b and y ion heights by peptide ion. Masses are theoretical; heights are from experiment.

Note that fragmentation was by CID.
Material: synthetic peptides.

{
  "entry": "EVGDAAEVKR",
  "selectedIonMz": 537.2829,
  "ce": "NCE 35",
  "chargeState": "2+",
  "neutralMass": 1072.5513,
  "moz": [175.119, 229.118, 286.140, 301.685, 303.214, 337.203, 394.717, 401.167, 402.282, 423.227, 472.762, 531.325, 543.241, 602.362, 672.284, 673.399, 771.352, 788.426, 845.448, 899.447],
  "y": [13, 6, 1, 4, 13, 100, 7, 7, 35, 82, 30, 22, 2, 48, 4, 60, 4, 6, 59, 3],
  "assignment": ["y(1)", "b(2)", "b(3)", "y(5)^2", "y(2)", "y(6)^2", "y(7)^2", "b(4)", "y(3)", "y(8)^2", "y(9)^2", "y(4)", "b(6)", "y(5)", "b(7)", "y(6)", "b(8)", "y(7)", "y(8)", "b(9)"]
}

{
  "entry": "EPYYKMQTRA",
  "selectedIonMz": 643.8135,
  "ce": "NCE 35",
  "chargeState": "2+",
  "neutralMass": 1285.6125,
  "moz": [227.103, 246.156, 341.166, 347.204, 367.703, 390.166, 449.234, 470.715, 475.262, 521.239, 530.766, 553.229, 579.292, 599.290, 606.303, 681.324, 734.398, 812.365, 897.461, 1060.524],
  "y": [1, 3, 2, 8, 5, 2, 9, 2, 22, 2, 82, 4, 100, 50, 55, 3, 30, 7, 19, 8],
  "assignment": ["b(2)", "y(2)", "b(5)^2", "y(3)", "y(6)^2", "b(3)", "y(7)^2", "b(7)^2", "y(4)", "b(8)^2", "y(8)^2", "b(4)", "y(9)^2", "b(9)^2", "y(5)", "b(5)", "y(6)", "b(6)", "y(7)", "y(8)"]
}

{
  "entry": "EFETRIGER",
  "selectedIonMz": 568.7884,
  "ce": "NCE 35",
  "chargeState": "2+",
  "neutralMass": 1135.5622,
  "moz": [175.119, 361.183, 366.212, 430.733, 474.267, 504.267, 663.310, 833.415, 962.458],
  "y": [12, 17, 92, 4, 25, 100, 4, 4, 42],
  "assignment": ["y(1)", "y(3)", "y(6)^2", "y(7)^2", "y(4)", "y(8)^2", "b(5)", "b(7)", "b(8)"]
}

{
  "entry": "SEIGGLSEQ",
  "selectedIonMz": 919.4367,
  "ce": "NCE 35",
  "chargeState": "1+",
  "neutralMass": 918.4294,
  "moz": [276.119, 330.166, 363.151, 387.187, 444.209, 476.235, 533.257, 557.293, 590.278, 644.325, 703.362, 773.368, 832.405],
  "y": [2, 4, 13, 5, 24, 11, 13, 63, 66, 31, 90, 100, 2],
  "assignment": ["y(2)", "b(3)", "y(3)", "b(4)", "b(5)", "y(4)", "y(5)", "b(6)", "y(6)", "b(7)", "y(7)", "b(8)", "y(8)"]
}

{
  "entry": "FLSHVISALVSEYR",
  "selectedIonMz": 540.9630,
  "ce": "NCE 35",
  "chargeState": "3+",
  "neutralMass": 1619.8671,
  "moz": [277.632, 327.166, 338.182, 349.205, 383.708, 419.227, 428.240, 462.743, 467.225, 485.251, 519.285, 534.316, 554.257, 568.819, 577.832, 584.319, 642.353, 653.325, 680.865, 697.403, 723.885, 766.409, 784.435, 837.446, 855.472, 924.479, 968.556, 1067.625],
  "y": [2, 14, 15, 1, 4, 3, 8, 2, 19, 44, 3, 7, 100, 5, 18, 2, 6, 46, 3, 3, 3, 4, 2, 4, 22, 2, 25, 1],
  "assignment": ["y(4)^2", "y(5)^2", "y(2)", "b(6)^2", "y(6)^2", "y(7)^2", "b(8)^2", "y(8)^2", "y(3)", "b(4)", "y(9)^2", "b(10)^2", "y(4)", "y(10)^2", "b(11)^2", "b(5)", "b(12)^2", "y(5)", "y(12)^2", "b(6)", "b(13)^2", "y(6)", "b(7)", "y(7)", "b(8)", "y(8)", "b(9)", "b(10)"]
}

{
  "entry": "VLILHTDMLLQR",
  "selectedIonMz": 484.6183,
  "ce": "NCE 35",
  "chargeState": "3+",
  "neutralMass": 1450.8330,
  "moz": [213.160, 265.176, 303.178, 326.244, 396.734, 416.262, 438.734, 439.328, 462.255, 507.263, 518.797, 529.346, 563.805, 575.339, 576.387, 620.348, 660.386, 677.434, 792.461, 876.461, 923.502, 1036.586],
  "y": [16, 1, 4, 3, 2, 12, 2, 2, 5, 7, 6, 4, 10, 2, 1, 100, 2, 24, 1, 1, 3, 1],
  "assignment": ["b(2)", "y(4)^2", "y(2)", "b(3)", "b(7)^2", "y(3)", "y(7)^2", "b(4)", "b(8)^2", "y(8)^2", "b(9)^2", "y(4)", "y(9)^2", "b(10)^2", "b(5)", "y(10)^2", "y(5)", "b(6)", "b(7)", "y(7)", "b(8)", "b(9)"]
}

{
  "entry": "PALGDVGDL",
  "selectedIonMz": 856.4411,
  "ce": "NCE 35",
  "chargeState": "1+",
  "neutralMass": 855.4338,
  "moz": [282.181, 339.203, 403.219, 454.230, 518.246, 553.298, 575.267, 610.320, 688.351, 725.346, 759.388],
  "y": [2, 7, 2, 38, 1, 24, 7, 11, 29, 100, 4],
  "assignment": ["b(3)", "b(4)", "y(4)", "b(5)", "y(5)", "b(6)", "y(6)", "b(7)", "y(7)", "b(8)", "y(8)"]
}

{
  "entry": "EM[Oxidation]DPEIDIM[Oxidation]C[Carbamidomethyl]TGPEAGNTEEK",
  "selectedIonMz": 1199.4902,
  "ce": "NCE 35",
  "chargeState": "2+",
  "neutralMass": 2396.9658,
  "moz": [392.112, 405.198, 489.165, 506.246, 618.208, 620.289, 677.310, 731.292, 748.347, 846.319, 877.390, 959.403, 974.443, 1003.938, 1031.464, 1106.438, 1132.512, 1134.969, 1266.469, 1292.542, 1367.516, 1424.538, 1439.578, 1521.591, 1552.662, 1650.633, 1667.689, 1721.670, 1778.692, 1780.773, 1892.735, 1993.782],
  "y": [1, 1, 2, 6, 3, 7, 41, 21, 38, 9, 3, 27, 47, 100, 87, 16, 29, 2, 7, 48, 14, 11, 73, 3, 35, 20, 91, 10, 2, 16, 4, 2],
  "assignment": ["b(3)", "y(3)", "b(4)", "y(4)", "b(5)", "y(5)", "y(6)", "b(6)", "y(7)", "b(7)", "y(8)", "b(8)", "y(9)", "y(18)^2", "y(10)", "b(9)", "y(11)", "y(20)^2", "b(10)", "y(12)", "b(11)", "b(12)", "y(13)", "b(13)", "y(14)", "b(14)", "y(15)", "b(15)", "b(16)", "y(16)", "b(17)", "b(18)"]
}

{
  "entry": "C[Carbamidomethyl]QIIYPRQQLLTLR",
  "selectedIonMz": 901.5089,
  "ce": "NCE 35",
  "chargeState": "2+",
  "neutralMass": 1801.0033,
  "moz": [288.203, 289.096, 389.251, 402.181, 466.245, 502.335, 514.322, 515.265, 562.849, 594.303, 615.419, 644.380, 650.845, 678.328, 700.922, 707.387, 743.477, 757.464, 775.381, 814.453, 821.494, 871.536, 931.482, 1059.540, 1124.690, 1187.599, 1287.753, 1300.683, 1400.837, 1413.767, 1514.815, 1627.899],
  "y": [5, 44, 8, 100, 3, 13, 3, 31, 18, 8, 10, 26, 8, 26, 23, 5, 18, 26, 3, 5, 15, 67, 23, 8, 18, 15, 10, 26, 5, 38, 26, 69],
  "assignment": ["y(2)", "b(2)", "y(3)", "b(3)", "b(7)^2", "y(4)", "y(8)^2", "b(4)", "y(9)^2", "b(9)^2", "y(5)", "y(10)^2", "b(10)^2", "b(5)", "y(11)^2", "b(11)^2", "y(6)", "y(12)^2", "b(6)", "b(13)^2", "y(13)^2", "y(7)", "b(7)", "b(8)", "y(9)", "b(9)", "y(10)", "b(10)", "y(11)", "b(11)", "b(12)", "b(13)"]
}

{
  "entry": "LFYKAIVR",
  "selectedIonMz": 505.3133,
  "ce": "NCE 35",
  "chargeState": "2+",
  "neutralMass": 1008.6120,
  "moz": [175.119, 229.658, 261.160, 274.187, 293.705, 375.237, 387.271, 418.257, 424.223, 448.771, 458.309, 552.318, 586.404, 623.355, 736.439, 749.467, 835.508, 896.535],
  "y": [9, 2, 27, 6, 4, 69, 18, 1, 8, 60, 81, 4, 46, 5, 3, 100, 8, 3],
  "assignment": ["y(1)", "y(4)^2", "b(2)", "y(2)", "y(5)^2", "y(6)^2", "y(3)", "b(7)^2", "b(3)", "y(7)^2", "y(4)", "b(4)", "y(5)", "b(5)", "b(6)", "y(6)", "b(7)", "y(7)"]
}

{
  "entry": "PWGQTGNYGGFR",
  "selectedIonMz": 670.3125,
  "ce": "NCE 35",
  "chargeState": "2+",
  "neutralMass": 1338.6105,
  "moz": [284.139, 322.187, 341.161, 379.209, 436.230, 469.219, 500.236, 570.267, 599.294, 621.786, 627.289, 713.337, 741.331, 770.358, 871.406, 904.395, 999.464, 1056.486, 1165.506, 1242.565],
  "y": [26, 2, 7, 3, 13, 12, 2, 5, 10, 17, 3, 7, 2, 31, 44, 3, 12, 100, 1, 6],
  "assignment": ["b(2)", "y(2)", "b(3)", "y(3)", "y(4)", "b(4)", "y(9)^2", "b(5)", "y(5)", "y(11)^2", "b(6)", "y(6)", "b(7)", "y(7)", "y(8)", "b(8)", "y(9)", "y(10)", "b(11)", "y(11)"]
}

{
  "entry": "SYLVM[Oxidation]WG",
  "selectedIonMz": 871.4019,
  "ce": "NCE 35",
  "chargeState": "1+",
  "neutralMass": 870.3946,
  "moz": [364.187, 409.154, 463.255, 508.222, 610.291, 621.307, 784.370, 796.370],
  "y": [2, 33, 4, 12, 40, 10, 2, 100],
  "assignment": ["b(3)", "y(3)", "b(4)", "y(4)", "b(5)", "y(5)", "y(6)", "b(6)"]
}